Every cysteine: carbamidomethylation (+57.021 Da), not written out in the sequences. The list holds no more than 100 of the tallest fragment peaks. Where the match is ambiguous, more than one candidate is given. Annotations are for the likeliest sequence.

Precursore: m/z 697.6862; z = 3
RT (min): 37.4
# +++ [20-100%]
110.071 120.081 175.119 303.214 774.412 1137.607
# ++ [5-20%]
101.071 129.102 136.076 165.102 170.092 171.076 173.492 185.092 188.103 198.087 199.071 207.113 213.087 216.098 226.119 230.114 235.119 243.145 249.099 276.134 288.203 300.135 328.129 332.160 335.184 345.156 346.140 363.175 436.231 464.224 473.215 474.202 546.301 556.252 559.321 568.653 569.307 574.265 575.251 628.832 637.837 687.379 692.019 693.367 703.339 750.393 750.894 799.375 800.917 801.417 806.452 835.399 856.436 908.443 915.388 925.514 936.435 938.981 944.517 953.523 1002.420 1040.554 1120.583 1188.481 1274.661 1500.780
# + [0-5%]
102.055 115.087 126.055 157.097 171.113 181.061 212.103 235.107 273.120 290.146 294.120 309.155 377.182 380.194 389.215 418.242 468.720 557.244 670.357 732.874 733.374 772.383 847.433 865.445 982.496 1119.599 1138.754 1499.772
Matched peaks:
y(1)+: 175.119
y(2)+: 303.214
y(3)+: 418.242
y(4)+: 546.301
y(5)+: 693.367
y(6)+: 806.452
y(7)+: 953.523
y(8)+: 1040.554
y(9)+: 1137.607
y(9)++: 569.307
y(10)+: 1274.661
y(10)++: 637.837
y(12)+: 1499.772
y(12)++: 750.393
y(13)++: 800.917
b(2)+: 216.098
y(9)-H2O+: 1119.599
y(9)-NH3+: 1120.583
y(10)-H2O++: 628.832
y(14)-NH3++: 856.436
b(2)-H2O+: 198.087
b(2)-NH3+: 199.071
b(3)-H2O+: 345.156
b(3)-NH3+: 346.140
b(4)-H2O+: 473.215
b(4)-NH3+: 474.202
b(5)-H2O+: 574.265
b(5)-NH3+: 575.251
b(7)-H2O+: 799.375
b(8)-H2O+: 936.435
b(8)-H2O++: 468.720
a(1)+: 101.071
a(2)+: 188.103
internal PS-CO: 157.097
internal PS: 185.092
internal SF-CO: 207.113
internal QT-H2O: 212.103
internal PQ: 226.119
internal QT: 230.114
internal SF: 235.107
internal HP: 235.119
internal FQ: 276.134
internal PSF: 332.160
internal PQH: 363.175
internal FQT: 377.182
internal TPQH: 464.224
imm H: 110.071
imm F: 120.081
y(12)++ 13C: 750.894
y(13)++ 13C: 801.417
y(12)+ 13C: 1500.780
ID: QSFQTPQHPSFLFQDKR (0.99)
Modifications: none; Chemical formula: C95H139N27O27; Intensity explained: 70%; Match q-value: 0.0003; Species: Homo sapiens; Precursor neutral mass: 2090.037 Da; Specificity: one end was not made by the enzyme; Order not fixed by the main ion series: Q1-S2, F3-Q4, P6-Q7

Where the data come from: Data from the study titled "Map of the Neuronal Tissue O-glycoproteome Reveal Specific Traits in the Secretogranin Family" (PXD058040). The sample was taken from Homo sapiens. The protein sample was treated with trypsin for digestion. Note that the data were acquired on Orbitrap Fusion with HCD fragmentation.